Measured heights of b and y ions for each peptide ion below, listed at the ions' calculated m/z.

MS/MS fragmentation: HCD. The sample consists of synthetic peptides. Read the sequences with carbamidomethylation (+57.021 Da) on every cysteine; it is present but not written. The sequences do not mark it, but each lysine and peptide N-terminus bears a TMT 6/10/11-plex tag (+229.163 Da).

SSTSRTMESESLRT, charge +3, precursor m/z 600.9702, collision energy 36
120.066 18 y1
276.167 10 y2
317.202 12 b1
374.711 59 b5²⁺
389.251 9 y3
404.234 15 b2
425.235 13 b6²⁺
476.283 55 y4
490.755 9 b7²⁺
505.282 31 b3
555.277 73 b8²⁺
592.314 32 b4
598.793 26 b9²⁺
605.325 22 y5
648.814 8 y11²⁺
663.314 83 b10²⁺
692.357 72 y6
699.338 5 y12²⁺
706.830 100 b11²⁺
742.854 13 y13²⁺
763.372 32 b12²⁺
821.400 44 y7
952.440 26 y8
1053.488 21 y9

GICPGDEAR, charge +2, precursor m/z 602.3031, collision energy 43
175.119 76 y1
246.156 100 y2
274.127 2 y5²⁺
287.192 43 b1
375.199 87 y3
400.276 46 b2
490.226 4 y4
547.247 4 y5
560.306 74 b3
644.300 26 y6
657.359 1 b4
714.381 8 b5
804.331 10 y7
829.408 47 b6
917.415 3 y8
958.450 13 b7

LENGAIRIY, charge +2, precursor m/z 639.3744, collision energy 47
182.081 7 y1
295.165 5 y2
343.254 34 b1
451.266 9 y3
472.297 40 b2
492.295 7 b7²⁺
564.350 4 y4
586.340 25 b3
643.361 100 b4
692.409 9 y6
714.398 89 b5
806.452 21 y7
827.482 23 b6
935.495 10 y8

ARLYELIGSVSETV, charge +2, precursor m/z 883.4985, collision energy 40
118.086 14 y1
219.134 62 y2
301.207 14 b1
457.308 14 b2
544.837 41 b7²⁺
573.348 84 b8²⁺
616.864 100 b9²⁺
666.398 29 b10²⁺
709.914 29 b11²⁺
774.435 18 b12²⁺
862.498 67 b5
975.582 47 b6
1088.667 13 b7
1145.688 21 b8
1232.720 37 b9

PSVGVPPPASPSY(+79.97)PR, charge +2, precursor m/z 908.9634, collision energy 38
175.119 9 y1
272.172 12 y2
414.255 26 b2
513.323 21 b3
515.201 2 y3
526.234 7 y9²⁺
570.345 100 b4
574.760 2 y10²⁺
602.233 2 y4
669.413 84 b5
699.286 15 y5
766.466 6 b6
786.318 11 y6
857.355 6 y7
954.408 22 y8
1148.514 54 y10
1247.582 3 y11
1304.604 8 y12
1403.672 2 y13

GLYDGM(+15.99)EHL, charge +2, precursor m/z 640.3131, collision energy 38
132.102 2 y1
269.161 100 y2
287.192 11 b1
398.203 12 y3
400.276 34 b2
563.339 46 b3
574.766 15 b8²⁺
602.260 11 y5
678.366 93 b4
717.287 4 y6
735.387 53 b5
882.423 15 b6
993.435 4 y8
1011.465 26 b7

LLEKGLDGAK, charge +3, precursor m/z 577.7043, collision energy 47
343.254 89 b1
376.276 76 y1
447.313 13 y2
456.338 35 b2
471.823 9 b4²⁺
500.334 7 b5²⁺
504.334 100 y3
573.866 7 y7²⁺
585.381 35 b3
614.389 20 b7²⁺
619.361 22 y4
694.929 8 y9²⁺
732.445 7 y5
789.467 28 y6

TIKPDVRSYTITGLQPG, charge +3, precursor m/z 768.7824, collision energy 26
173.092 87 y2
301.151 3 y3
507.323 15 b5²⁺
867.022 5 b11²⁺
917.546 5 b12²⁺
946.056 10 b13²⁺
1002.598 35 b14²⁺
1013.640 5 b5
1066.628 100 b15²⁺
1291.700 2 y12

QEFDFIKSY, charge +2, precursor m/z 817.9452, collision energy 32
358.229 34 b1
487.271 42 b2
626.371 45 y3
634.340 16 b3
683.892 70 b7²⁺
727.408 39 b8²⁺
739.455 16 y4
749.367 100 b4
886.524 74 y5
896.435 38 b5
1001.551 22 y6
1009.519 38 b6
1148.619 32 y7
1277.661 34 y8

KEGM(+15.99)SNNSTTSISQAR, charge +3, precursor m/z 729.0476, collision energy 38
175.119 80 y1
246.156 20 y2
294.218 20 b1²⁺
358.739 65 b2²⁺
374.215 10 y3
387.250 30 b3²⁺
460.767 15 b4²⁺
461.247 55 y4
504.283 10 b5²⁺
561.305 20 b6²⁺
574.331 30 y5
587.428 10 b1
618.326 35 b7²⁺
661.363 70 y6
661.842 20 b8²⁺
712.366 20 b9²⁺
716.471 5 b2
762.410 100 y7
762.890 15 b10²⁺
806.406 20 b11²⁺
863.458 85 y8
950.490 65 y9
1064.533 40 y10
1178.576 30 y11
1265.608 25 y12

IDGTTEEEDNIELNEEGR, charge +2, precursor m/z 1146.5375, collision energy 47
175.119 50 y1
232.140 78 y2
343.254 45 b1
361.183 33 y3
458.281 100 b2
490.226 10 y4
515.303 21 b3
616.350 23 b4
846.441 18 b6
975.483 11 b7
1073.522 10 y9
1104.526 3 b8
1219.553 7 b9
1333.596 2 b10

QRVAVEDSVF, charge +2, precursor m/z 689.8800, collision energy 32
166.086 12 y1
265.155 5 y2
392.256 5 b5²⁺
456.777 13 b6²⁺
514.290 100 b7²⁺
557.806 83 b8²⁺
607.341 49 b9²⁺
783.504 4 b5
912.546 4 b6
1027.573 19 b7
1114.605 28 b8
1213.674 8 b9